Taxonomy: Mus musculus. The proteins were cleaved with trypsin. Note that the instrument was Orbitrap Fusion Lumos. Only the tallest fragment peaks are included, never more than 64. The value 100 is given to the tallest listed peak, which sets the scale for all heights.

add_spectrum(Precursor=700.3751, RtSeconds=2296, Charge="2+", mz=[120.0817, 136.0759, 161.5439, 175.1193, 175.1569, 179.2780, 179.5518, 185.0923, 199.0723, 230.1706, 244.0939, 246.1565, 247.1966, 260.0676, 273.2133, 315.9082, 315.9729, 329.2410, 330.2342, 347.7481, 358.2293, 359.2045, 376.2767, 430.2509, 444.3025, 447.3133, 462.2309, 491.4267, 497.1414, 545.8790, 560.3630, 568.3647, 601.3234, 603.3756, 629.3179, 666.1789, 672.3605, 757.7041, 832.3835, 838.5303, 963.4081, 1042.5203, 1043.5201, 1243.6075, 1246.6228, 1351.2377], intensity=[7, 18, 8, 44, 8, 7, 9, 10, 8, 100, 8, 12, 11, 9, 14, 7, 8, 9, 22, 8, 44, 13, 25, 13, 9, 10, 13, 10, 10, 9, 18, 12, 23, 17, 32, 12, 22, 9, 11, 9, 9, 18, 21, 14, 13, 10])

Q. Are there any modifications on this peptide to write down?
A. Yes, a TMT 6/10/11-plex tag on the N-terminus.

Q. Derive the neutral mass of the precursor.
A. Take the m/z, subtract 1.00728, multiply what remains by 2, and you get 1398.736 Da.

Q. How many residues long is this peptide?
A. A total of 11 residues.

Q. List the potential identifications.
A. (tmt)-QPLPGSESEAR, 99%

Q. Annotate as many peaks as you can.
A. y1 (175.1193); y2 (246.1565); y4 (462.2309); y8 (832.3835); y10 (1042.5203); b1 (358.2293); b3 (568.3647); a1 (330.2342); cleaved tag (230.1706); y10+i (1043.5201)

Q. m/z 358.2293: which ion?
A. m/z 358.2293 corresponds to b1, i.e. the first residue (Q), charge 1+.

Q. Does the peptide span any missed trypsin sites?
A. None.

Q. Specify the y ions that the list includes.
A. y1, y2, y4, y8 and y10.

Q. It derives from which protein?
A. GPI ethanolamine phosphate transferase 3, catalytic subunit (Pigo, Q9JJI6), residues 974 to 984.